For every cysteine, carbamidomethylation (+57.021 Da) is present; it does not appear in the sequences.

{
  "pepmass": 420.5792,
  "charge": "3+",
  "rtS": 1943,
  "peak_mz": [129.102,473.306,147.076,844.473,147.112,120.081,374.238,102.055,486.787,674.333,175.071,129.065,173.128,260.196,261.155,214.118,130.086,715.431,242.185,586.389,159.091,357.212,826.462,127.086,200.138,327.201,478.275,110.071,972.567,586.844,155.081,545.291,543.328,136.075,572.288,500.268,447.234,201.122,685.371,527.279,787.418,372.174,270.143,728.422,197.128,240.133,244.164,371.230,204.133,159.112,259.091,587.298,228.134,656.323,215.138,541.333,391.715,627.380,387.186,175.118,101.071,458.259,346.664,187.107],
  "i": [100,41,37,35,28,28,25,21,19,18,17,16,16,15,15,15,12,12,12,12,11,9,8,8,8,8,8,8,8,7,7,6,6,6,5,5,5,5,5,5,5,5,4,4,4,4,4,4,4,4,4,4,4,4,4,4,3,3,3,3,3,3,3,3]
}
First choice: SSLKEEIVNLK 0.99
PTMs: none | Precursor mass error: +2.0 ppm | Backbone bonds with an ion: 10 of 10 | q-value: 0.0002 | Precursor neutral mass: 1258.716 Da | Peptide ends: one end was not made by the enzyme
Peak labels: {"147.112": "y1+", "260.196": "y2+", "374.238": "y3+", "473.306": "y4+", "586.389": "y5+", "715.431": "y6+", "844.473": "y7+", "972.567": "y8+", "486.787": "y8++", "543.328": "y9++", "586.844": "y10++", "175.071": "b2+", "545.291": "b5+", "674.333": "b6+", "787.418": "b7+", "129.102": "y1-H2O+", "130.086": "y1-NH3+", "242.185": "y2-H2O+", "357.212": "y3-NH3+", "826.462": "y7-H2O+", "478.275": "y8-NH3++", "270.143": "b3-H2O+", "527.279": "b5-H2O+", "656.323": "b6-H2O+", "147.076": "a2+", "173.128": "SL-CO internal", "200.138": "NL-CO internal", "201.122": "SL internal", "214.118": "VN internal", "228.134": "NL internal", "259.091": "EE internal", "327.201": "IVN internal", "371.230": "LKE internal", "372.174": "EEI internal", "387.186": "KEE internal", "458.259": "SLKE internal", "500.268": "LKEE internal", "102.055": "imm. E"}

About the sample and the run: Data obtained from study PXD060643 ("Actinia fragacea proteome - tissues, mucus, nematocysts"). The sample was taken from Actinia fragacea. Sample details: extract: SDT buffer protein extract, trypsin digest. Peptides were generated by digestion with trypsin. Mass spectrometer used: Q Exactive HF.